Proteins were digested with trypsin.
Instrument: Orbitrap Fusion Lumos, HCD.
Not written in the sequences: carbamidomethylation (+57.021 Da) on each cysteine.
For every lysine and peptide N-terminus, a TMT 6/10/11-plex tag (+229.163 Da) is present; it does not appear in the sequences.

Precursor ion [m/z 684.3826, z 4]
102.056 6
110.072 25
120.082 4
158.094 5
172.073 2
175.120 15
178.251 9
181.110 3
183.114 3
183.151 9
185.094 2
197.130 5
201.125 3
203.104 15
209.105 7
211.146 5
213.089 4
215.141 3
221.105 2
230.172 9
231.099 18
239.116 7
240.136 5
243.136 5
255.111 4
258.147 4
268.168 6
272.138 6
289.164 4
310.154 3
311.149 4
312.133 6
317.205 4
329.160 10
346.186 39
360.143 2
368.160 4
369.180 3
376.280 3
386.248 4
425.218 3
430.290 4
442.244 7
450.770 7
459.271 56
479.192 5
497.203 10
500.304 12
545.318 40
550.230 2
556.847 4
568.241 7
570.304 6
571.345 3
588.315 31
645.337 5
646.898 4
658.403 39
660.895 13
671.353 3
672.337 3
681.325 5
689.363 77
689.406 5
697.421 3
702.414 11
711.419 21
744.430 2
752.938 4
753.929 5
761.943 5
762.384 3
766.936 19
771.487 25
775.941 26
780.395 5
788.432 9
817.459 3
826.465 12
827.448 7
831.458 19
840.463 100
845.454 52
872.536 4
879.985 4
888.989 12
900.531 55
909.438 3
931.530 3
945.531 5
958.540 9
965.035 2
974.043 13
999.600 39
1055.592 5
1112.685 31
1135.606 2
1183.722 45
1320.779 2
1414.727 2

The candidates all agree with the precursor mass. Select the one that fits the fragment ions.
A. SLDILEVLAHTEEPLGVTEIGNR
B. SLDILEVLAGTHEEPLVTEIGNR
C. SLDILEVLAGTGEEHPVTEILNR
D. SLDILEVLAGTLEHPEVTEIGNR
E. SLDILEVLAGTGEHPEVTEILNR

Answer: A
Matches (b and y ions) = 28 for A, 17 for B, 11 for C, 17 for D and 11 for E.

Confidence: 0.99
Peak labels:
y1	175.12
y2	289.16
y3	346.19
y4	459.27
y5	588.32
y6	689.36
y7	788.43
y8	845.45
y9	958.54
y10	1055.59
y13	1414.73
b1	317.21
b2	430.29
b3	545.32
b4	658.40
b5	771.49
b6	900.53
b7	999.60
b8	1112.69
b9	1183.72
b10	1320.78
b10²⁺	660.90
b11²⁺	711.42
b12²⁺	775.94
b13²⁺	840.46
b14²⁺	888.99
b15²⁺	945.53
b16²⁺	974.04
y1-NH3	158.09
y2-NH3	272.14
y3-NH3	329.16
y4-NH3	442.24
y5-H2O	570.30
y6-H2O	671.35
y6-NH3	672.34
y8-H2O	827.45
b11-H2O²⁺	702.41
b12-H2O²⁺	766.94
b13-H2O²⁺	831.46
b14-H2O²⁺	879.99
b16-H2O²⁺	965.04
a6	872.54
GN internal	172.07
AH-CO internal	181.11
VT-H2O internal	183.11
PL-CO internal	183.15
VT internal	201.13
TE-CO internal	203.10
AH internal	209.11
PL internal	211.15
TE-H2O internal	213.09
LE-CO internal	215.14
HT-H2O internal	221.11
TE internal	231.10
HT internal	239.12
GVT-H2O internal	240.14
LE internal	243.14
GVT internal	258.15
PLG internal	268.17
AHT internal	310.15
TEE internal	360.14
HTE internal	368.16
HTEE internal	497.20
E immonium	102.06
H immonium	110.07
intact tag	230.17